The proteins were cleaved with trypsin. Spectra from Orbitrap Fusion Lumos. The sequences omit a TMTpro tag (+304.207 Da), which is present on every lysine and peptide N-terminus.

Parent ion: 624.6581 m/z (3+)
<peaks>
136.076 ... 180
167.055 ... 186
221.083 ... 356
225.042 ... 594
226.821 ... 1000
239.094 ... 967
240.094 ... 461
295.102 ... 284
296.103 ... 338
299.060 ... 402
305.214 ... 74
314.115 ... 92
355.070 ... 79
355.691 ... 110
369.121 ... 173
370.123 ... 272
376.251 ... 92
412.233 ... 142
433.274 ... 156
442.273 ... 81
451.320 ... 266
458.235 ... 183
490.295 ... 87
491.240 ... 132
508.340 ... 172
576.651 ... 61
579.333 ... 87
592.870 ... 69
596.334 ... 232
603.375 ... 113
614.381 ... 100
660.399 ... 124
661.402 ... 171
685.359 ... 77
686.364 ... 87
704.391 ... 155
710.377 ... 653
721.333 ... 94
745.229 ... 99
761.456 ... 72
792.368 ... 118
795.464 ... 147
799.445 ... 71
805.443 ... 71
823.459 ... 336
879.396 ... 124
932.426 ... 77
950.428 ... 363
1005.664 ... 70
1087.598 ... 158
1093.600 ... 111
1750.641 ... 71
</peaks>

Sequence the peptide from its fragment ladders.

The neutral mass is 1870.952 Da for the 3+ precursor at m/z 624.6581.

Here is the y series, read from the C-terminus and starting from water plus a proton (19.018):
y(n) 491.240: +472.222 = an unread stretch
y(n) 721.333: +230.093 = perhaps E + T, or M + V (order unknown)
y(n) 792.368: +71.035 = A
y(n) 879.396: +87.028 = S
y(n) 950.428: +71.032 = A
Spacing between the final y ion and MH+: 921.53 = an unread stretch

Stepping through the b ions from the N-terminus, beginning from a proton (1.007):
b1 376.251: +375.244 = A with the terminal +304.21
b2 433.274: +57.023 = G
b3 596.334: +163.060 = Y
b4 710.377: +114.043 = N
b5 823.459: +113.082 = L/I

b 823.459 plus y 950.428 differs from the neutral mass plus two protons by 99.08 = V

These singly charged ions give only part of the sequence: AGYNLVASA[gap 230.093][gap 472.222]. Mass does not tell L from I, so L stands for either.

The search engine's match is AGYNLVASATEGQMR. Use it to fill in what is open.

TE weighs 230.090, for the gap of 230.093.
GQMR weighs 472.222, for the gap of 472.222.
The whole peptide comes to 1870.953 Da, against 1870.952 measured.

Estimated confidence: 0.99
Peak identities:
491.240	y4
721.333	y6
792.368	y7
879.396	y8
950.428	y9
376.251	b1
433.274	b2
596.334	b3
710.377	b4
823.459	b5
932.426	y9-18
805.443	b5-18
795.464	a5
136.076	immonium Y
305.214	tag ion
Another precursor seems to contribute: QGLGLNGQINIPEGR (3+), giving y4 458.235, b2 490.295, b3 603.375, b4 660.399, y6 685.359